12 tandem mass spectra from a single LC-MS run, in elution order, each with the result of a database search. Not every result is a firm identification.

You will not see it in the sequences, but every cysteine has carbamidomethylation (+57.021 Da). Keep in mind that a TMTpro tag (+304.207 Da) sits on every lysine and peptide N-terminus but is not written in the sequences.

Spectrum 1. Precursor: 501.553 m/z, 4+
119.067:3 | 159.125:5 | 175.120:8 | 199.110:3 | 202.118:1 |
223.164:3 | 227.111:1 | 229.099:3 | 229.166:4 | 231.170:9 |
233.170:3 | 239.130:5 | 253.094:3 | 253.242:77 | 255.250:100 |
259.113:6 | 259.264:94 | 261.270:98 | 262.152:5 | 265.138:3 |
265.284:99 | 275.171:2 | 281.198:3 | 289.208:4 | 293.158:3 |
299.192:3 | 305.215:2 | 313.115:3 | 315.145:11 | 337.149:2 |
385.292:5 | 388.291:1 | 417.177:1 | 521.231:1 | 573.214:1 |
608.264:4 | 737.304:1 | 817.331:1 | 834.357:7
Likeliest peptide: KKPESSGDSR (highly likely)
Fragment ions:
175.120 → y1
262.152 → y2
305.215 → whole tag
417.177 → y4-NH3
521.231 → y5
608.264 → y6
737.304 → y7
817.331 → y8-NH3
834.357 → y8

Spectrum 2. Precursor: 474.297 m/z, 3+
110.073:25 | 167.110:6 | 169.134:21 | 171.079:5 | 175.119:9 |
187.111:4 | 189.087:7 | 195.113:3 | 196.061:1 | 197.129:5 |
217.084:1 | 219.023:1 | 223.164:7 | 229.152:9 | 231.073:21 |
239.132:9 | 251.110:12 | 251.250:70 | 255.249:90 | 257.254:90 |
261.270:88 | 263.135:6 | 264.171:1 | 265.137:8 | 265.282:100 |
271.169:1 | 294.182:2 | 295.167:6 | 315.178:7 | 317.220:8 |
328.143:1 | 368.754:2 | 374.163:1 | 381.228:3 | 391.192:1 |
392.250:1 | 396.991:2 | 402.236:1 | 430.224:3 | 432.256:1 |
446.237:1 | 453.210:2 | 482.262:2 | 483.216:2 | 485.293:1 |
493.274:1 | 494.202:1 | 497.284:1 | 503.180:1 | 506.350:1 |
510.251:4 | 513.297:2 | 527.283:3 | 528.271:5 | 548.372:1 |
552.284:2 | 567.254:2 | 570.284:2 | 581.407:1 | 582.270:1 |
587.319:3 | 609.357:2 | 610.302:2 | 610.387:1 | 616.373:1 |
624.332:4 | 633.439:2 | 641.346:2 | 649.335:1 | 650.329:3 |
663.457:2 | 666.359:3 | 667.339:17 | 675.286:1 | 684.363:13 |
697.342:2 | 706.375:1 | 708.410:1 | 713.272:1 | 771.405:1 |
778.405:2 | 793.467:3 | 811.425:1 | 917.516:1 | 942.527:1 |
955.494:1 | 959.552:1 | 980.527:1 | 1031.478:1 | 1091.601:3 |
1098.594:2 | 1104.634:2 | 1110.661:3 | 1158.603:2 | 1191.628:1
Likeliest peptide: KPPVSER (highly likely)
Fragment ions:
175.119 → y1
374.163 → y3-NH3
391.192 → y3
570.284 → y5-NH3
587.319 → y5
666.359 → y6-H2O
667.339 → y6-NH3
684.363 → y6

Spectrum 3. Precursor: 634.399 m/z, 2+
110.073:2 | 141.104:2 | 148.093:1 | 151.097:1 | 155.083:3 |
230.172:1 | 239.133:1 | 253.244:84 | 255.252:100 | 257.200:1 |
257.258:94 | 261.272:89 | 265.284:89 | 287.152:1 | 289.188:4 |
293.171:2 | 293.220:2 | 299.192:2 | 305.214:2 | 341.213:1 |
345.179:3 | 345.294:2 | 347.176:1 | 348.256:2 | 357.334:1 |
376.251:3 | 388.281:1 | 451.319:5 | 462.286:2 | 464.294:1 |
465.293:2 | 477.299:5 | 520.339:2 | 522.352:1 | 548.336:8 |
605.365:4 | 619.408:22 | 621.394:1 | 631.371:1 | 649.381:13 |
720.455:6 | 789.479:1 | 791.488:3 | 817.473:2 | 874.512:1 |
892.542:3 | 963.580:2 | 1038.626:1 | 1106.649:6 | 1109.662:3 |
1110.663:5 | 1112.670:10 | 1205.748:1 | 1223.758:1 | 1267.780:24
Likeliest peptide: ATATPAK (highly likely)
Fragment ions:
305.214 → whole tag
348.256 → a1
376.251 → b1
451.319 → y1
477.299 → b2
520.339 → a3
522.352 → y2
548.336 → b3
619.408 → y3
631.371 → b4-H2O
649.381 → b4
720.455 → y4
789.479 → a6
791.488 → y5
817.473 → b6
892.542 → y6
1267.780 → parent

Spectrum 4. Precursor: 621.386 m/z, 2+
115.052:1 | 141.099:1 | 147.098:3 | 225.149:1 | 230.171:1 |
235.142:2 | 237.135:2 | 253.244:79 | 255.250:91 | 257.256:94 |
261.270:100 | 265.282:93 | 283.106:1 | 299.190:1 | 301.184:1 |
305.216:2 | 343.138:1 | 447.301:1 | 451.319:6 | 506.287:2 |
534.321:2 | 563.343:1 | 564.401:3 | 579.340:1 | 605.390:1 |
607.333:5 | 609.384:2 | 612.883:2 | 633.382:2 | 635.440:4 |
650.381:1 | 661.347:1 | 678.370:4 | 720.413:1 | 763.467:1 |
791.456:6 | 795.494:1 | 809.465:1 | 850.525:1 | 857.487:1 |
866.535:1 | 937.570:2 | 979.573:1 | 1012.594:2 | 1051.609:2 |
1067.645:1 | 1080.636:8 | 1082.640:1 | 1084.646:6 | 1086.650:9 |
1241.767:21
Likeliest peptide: AASVSAK (highly likely)
Fragment ions:
305.216 → whole tag
451.319 → y1
534.321 → b3
605.390 → a4
609.384 → y3
612.883 → parent-NH3++
633.382 → b4
720.413 → b5
763.467 → a6
791.456 → b6
795.494 → y5
866.535 → y6
1241.767 → parent

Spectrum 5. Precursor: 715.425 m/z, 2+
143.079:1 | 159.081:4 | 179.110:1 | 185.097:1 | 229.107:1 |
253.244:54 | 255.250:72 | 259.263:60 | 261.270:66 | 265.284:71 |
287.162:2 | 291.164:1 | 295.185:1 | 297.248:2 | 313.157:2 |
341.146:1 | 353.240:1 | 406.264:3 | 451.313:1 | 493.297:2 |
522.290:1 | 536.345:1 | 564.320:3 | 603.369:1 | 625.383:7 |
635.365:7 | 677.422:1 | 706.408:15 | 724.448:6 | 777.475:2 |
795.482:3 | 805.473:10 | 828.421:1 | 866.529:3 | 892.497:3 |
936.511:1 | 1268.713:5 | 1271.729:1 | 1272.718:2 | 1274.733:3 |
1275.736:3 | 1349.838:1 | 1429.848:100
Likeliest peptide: TSAAAVSSK (highly likely)
Fragment ions:
406.264 → b1
451.313 → y1
493.297 → b2
536.345 → a3
564.320 → b3
625.383 → y3
635.365 → b4
706.408 → b5
724.448 → y4
777.475 → y5-H2O
795.482 → y5
805.473 → b6
866.529 → y6
892.497 → b7
1429.848 → parent

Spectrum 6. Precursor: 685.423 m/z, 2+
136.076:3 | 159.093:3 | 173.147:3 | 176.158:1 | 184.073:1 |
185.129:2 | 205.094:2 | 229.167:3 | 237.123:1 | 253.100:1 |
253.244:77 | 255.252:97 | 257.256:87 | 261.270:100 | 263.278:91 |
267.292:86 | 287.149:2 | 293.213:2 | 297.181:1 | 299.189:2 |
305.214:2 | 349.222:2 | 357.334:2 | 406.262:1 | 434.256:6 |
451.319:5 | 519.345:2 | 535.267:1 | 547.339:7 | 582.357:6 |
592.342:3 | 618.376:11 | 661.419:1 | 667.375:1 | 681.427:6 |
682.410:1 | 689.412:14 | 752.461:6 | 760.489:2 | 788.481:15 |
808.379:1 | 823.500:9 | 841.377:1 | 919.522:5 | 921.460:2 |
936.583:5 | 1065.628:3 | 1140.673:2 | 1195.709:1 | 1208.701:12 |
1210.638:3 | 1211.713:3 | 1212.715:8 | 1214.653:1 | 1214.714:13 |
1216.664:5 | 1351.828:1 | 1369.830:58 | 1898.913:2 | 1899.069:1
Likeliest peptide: EIAAVMK (highly likely)
Fragment ions:
305.214 → whole tag
406.262 → a1
434.256 → b1
451.319 → y1
519.345 → a2
547.339 → b2
582.357 → y2
618.376 → b3
661.419 → a4
681.427 → y3
689.412 → b4
752.461 → y4
760.489 → a5
788.481 → b5
823.500 → y5
919.522 → b6
936.583 → y6
1369.830 → parent

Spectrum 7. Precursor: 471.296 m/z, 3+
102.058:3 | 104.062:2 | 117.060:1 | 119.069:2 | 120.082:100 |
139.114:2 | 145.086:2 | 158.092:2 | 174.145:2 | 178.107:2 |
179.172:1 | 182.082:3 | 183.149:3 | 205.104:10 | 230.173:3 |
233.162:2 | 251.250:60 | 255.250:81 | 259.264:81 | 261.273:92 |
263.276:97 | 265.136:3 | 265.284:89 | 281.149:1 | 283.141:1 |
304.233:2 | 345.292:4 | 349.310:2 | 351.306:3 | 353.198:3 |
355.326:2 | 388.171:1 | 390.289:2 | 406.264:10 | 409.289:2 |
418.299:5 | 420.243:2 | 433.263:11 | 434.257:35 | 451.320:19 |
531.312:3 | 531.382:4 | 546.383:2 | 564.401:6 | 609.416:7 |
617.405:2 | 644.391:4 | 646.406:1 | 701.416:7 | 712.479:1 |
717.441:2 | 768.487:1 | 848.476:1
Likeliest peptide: EPLGFIK (almost certain)
Fragment ions:
120.082 → Imm-F
406.264 → a1
434.257 → b1
451.320 → y1
531.312 → b2
564.401 → y2
644.391 → b3
701.416 → b4
768.487 → y4
848.476 → b5

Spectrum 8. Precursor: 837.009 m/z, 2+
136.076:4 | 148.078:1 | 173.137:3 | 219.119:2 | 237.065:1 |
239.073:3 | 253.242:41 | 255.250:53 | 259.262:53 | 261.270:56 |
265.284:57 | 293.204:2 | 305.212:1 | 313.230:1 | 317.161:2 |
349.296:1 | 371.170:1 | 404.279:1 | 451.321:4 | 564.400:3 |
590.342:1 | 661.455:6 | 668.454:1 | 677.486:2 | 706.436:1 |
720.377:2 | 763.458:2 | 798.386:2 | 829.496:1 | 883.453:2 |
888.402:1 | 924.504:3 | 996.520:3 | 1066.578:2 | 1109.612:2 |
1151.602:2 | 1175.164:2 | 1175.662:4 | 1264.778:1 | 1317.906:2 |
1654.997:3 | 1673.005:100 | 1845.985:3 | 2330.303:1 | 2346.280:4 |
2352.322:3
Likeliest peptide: TNAEYLLLK (highly likely)
Fragment ions:
136.076 → Imm-Y
305.212 → whole tag
451.321 → y1
564.400 → y2
677.486 → y3
720.377 → b4
883.453 → b5
996.520 → b6
1109.612 → b7
1673.005 → parent

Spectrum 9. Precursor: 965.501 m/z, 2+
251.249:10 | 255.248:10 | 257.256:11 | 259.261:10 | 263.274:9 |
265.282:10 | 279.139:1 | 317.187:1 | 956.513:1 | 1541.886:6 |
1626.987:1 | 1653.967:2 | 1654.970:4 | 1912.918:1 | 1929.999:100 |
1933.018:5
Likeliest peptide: TVDALTGWVGSSNYR (about even)
Fragment ions:
956.513 → parent-H2O++
1929.999 → parent

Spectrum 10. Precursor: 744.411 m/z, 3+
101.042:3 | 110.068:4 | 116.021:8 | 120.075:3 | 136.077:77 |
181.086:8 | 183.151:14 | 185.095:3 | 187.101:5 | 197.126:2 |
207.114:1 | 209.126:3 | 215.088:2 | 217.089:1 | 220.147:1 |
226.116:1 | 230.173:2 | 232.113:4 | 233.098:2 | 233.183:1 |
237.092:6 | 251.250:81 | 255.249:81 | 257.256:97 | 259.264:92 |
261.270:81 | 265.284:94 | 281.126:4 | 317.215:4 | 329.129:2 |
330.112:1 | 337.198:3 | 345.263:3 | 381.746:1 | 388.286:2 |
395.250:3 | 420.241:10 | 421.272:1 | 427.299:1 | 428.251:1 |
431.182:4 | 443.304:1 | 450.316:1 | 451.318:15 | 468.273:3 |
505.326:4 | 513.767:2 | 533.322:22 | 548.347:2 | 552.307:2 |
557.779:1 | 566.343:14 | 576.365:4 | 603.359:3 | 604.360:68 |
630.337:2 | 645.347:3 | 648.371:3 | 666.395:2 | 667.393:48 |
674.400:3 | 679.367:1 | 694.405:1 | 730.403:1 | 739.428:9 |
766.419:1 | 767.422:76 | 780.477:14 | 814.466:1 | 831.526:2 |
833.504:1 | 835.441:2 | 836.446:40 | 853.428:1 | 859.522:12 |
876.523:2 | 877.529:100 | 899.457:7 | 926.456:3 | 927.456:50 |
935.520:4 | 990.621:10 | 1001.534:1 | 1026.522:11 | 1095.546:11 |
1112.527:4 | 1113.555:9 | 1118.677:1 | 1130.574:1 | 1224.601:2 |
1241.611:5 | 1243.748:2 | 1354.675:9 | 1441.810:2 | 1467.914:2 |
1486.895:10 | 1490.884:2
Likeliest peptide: DLAYCVSQLPLTDK (almost certain)
Fragment ions:
136.077 → Imm-Y
420.241 → b1
428.251 → int VSQL
451.318 → y1
505.326 → a2
533.322 → b2
566.343 → y2
576.365 → a3
603.359 → y8++
604.360 → b3
667.393 → y3
739.428 → a4
767.422 → b4
780.477 → y4
859.522 → y5-H2O
877.529 → y5
899.457 → a5
927.456 → b5
990.621 → y6
1026.522 → b6
1095.546 → b7-H2O
1113.555 → b7
1118.677 → y7
1241.611 → b8

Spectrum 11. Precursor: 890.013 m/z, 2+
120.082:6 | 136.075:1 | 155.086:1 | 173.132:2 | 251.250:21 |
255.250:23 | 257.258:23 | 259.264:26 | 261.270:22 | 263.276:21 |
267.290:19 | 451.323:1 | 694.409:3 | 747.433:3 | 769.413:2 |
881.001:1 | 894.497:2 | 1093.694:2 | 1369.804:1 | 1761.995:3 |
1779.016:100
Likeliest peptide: ELFSTFGELK (about even)
Fragment ions:
120.082 → Imm-F
451.323 → y1
694.409 → b3
881.001 → parent-H2O++
1779.016 → parent

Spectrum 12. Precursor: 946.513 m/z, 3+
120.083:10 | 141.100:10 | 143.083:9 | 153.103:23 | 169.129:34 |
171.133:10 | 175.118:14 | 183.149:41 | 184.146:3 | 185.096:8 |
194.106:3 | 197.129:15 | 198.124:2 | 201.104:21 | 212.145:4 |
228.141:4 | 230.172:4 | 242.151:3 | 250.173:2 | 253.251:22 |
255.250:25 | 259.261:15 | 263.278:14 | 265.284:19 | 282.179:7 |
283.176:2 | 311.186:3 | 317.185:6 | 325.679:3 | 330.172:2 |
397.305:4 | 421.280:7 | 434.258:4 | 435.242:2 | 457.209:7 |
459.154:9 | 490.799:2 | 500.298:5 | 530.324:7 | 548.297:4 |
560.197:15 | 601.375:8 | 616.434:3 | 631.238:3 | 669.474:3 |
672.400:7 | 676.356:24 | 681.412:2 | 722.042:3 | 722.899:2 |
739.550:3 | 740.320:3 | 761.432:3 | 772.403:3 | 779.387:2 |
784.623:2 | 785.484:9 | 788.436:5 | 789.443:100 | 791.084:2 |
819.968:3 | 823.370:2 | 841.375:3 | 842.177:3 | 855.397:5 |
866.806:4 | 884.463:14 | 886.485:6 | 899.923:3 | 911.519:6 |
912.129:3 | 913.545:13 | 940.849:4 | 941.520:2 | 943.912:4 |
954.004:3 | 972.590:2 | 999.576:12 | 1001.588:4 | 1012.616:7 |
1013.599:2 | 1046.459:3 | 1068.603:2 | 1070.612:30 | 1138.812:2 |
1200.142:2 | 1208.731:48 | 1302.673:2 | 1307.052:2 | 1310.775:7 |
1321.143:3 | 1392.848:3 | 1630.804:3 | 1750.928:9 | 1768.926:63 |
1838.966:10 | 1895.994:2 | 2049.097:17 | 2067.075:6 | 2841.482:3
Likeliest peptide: ENQLPLAPMDDTPVVQIAAEILR (almost certain)
Fragment ions:
175.118 → y1
282.179 → int PLA
434.258 → b1
459.154 → int PMDD
530.324 → y4
548.297 → b2
560.197 → int PMDDT
672.400 → y6
676.356 → b3
772.403 → b4-NH3
785.484 → y7
789.443 → b4
884.463 → y16++
886.485 → b5
913.545 → y8
940.849 → parent-NH3+++
999.576 → b6
1012.616 → y9
1070.612 → b7
1208.731 → y11
1838.966 → y17
2049.097 → y19

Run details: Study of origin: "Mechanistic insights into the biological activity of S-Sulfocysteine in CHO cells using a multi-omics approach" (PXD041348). Species sampled: Cricetulus griseus. Conditions of this sample: run type: fraction series; strain: CHO-K1 GS; material: cells; extract: tryptic peptides, high pH reversed-phase fraction; fraction: fraction 3. The peptides result from digestion with trypsin. Spectrometer: timsTOF Pro.